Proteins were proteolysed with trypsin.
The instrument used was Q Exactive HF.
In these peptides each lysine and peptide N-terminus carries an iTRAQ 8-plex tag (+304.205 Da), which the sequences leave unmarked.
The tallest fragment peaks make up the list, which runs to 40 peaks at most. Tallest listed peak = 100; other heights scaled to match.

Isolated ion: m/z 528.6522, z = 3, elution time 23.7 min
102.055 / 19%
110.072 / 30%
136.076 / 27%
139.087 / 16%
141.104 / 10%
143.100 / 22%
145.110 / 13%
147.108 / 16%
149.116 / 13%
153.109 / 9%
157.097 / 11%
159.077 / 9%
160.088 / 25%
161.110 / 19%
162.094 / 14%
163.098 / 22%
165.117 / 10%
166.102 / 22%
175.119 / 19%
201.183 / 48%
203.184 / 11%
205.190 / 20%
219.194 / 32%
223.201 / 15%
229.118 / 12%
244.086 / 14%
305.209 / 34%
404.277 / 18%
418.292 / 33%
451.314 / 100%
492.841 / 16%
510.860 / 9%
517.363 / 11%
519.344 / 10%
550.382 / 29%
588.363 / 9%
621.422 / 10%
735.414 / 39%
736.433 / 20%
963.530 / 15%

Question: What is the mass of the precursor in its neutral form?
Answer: Mass (neutral) 1582.935 Da, computed as (m/z − 1.00728) × 3.

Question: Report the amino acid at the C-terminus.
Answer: K (lysine).

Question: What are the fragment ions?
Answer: y1 +K = 451.314, y2 +V = 550.382, y3 +A = 621.422, y4 +D = 736.433, b1 +L = 418.292, b2 +T = 519.344, b4 +SE = 735.414, b6 +ID = 963.530, b3-H2O = 588.363, immonium E = 102.055, tag ion = 305.209

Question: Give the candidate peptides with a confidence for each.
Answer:
1. LTSEIDAVK (prob. 0.99)